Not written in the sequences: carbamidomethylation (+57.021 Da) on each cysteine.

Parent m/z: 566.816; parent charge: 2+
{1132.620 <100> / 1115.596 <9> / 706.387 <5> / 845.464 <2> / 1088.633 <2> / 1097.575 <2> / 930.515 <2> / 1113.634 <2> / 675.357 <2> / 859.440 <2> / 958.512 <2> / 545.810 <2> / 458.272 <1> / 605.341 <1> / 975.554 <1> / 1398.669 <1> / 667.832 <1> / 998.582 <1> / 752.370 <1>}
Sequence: NGVRTFPSVR
Confidence in the match: 90%
Competing matches: none
Molecular formula: C49H81N17O14
Bond coverage: 5 of 9
Identified fragments:
{1132.620 <100> [prec] / 1115.596 <9> [unassigned] / 706.387 <5> [y(6)] / 845.464 <2> [y(7)-NH3] / 1088.633 <2> [unassigned] / 1097.575 <2> [unassigned] / 930.515 <2> [a(9)] / 1113.634 <2> [unassigned] / 675.357 <2> [b(6)] / 859.440 <2> [b(8)] / 958.512 <2> [b(9)] / 545.810 <2> [unassigned] / 458.272 <1> [y(4)] / 605.341 <1> [y(5)] / 975.554 <1> [unassigned] / 1398.669 <1> [unassigned] / 667.832 <1> [unassigned] / 998.582 <1> [unassigned] / 752.370 <1> [unassigned]}

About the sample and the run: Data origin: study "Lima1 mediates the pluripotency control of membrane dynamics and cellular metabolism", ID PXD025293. The sample was obtained from Mus musculus. Conditions of this sample: treatment: proximity-dependent biotinylation of Lima1 interactors; extract: anti-biotin antibody enrichment of biotinylated peptides. The digesting enzyme was trypsin. Instrument for these spectra: timsTOF Pro. These are deconvoluted peaks, so an ion of higher charge, the precursor included, can appear at its 1+ m/z.